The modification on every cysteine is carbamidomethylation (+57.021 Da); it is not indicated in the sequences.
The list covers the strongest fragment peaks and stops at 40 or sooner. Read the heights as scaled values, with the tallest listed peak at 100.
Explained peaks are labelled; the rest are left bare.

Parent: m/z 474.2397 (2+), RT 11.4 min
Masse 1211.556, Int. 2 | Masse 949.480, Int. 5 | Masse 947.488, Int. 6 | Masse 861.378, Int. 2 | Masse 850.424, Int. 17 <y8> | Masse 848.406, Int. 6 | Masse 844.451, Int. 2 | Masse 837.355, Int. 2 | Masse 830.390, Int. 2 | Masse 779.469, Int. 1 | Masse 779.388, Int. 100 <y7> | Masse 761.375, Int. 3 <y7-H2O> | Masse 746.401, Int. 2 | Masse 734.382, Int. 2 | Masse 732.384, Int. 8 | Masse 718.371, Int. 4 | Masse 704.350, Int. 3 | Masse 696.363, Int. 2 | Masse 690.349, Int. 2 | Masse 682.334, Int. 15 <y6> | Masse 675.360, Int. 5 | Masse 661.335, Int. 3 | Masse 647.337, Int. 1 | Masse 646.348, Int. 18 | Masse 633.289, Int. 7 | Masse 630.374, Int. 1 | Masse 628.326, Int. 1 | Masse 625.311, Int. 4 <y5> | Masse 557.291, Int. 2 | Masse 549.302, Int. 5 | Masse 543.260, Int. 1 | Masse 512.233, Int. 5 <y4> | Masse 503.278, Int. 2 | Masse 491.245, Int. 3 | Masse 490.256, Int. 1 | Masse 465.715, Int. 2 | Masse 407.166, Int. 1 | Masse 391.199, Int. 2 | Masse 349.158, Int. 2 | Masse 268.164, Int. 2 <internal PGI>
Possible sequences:
1) PAPGIYSDK	confident
Modified residues: none
Calculated monoisotopic mass: 946.4760 Da
Precursor mass error: -11.8 ppm
Intensity explained: 57%
Backbone bonds with an ion: 5 of 8
Neutral mass: 946.465 Da
Stretches of unproven order: Y6-K9

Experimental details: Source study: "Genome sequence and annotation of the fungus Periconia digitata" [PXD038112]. The sample comes from Periconia digitata. Sample conditions: strain: Y3 (CNCM I-4278); material: mycelium. The proteins had been digested by trypsin. Mass spectrometer: timsTOF Pro.